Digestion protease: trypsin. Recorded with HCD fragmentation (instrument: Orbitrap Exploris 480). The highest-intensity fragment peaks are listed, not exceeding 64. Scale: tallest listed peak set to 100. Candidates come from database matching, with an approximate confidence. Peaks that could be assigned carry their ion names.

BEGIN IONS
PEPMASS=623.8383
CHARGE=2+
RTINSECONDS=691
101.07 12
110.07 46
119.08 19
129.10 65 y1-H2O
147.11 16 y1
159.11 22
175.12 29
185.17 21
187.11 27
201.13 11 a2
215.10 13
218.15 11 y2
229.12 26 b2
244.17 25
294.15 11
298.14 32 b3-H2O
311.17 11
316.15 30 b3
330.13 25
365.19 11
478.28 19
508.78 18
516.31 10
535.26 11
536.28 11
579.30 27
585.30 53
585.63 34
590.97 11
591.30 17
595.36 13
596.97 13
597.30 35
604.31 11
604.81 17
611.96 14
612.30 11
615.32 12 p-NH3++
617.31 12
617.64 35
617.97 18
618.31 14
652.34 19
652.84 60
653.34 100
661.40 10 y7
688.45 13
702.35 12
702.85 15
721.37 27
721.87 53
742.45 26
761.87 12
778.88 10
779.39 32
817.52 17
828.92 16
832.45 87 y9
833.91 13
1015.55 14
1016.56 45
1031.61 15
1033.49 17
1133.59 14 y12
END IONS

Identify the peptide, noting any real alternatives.
LDSVGNTTAAVAK (confidence 99%)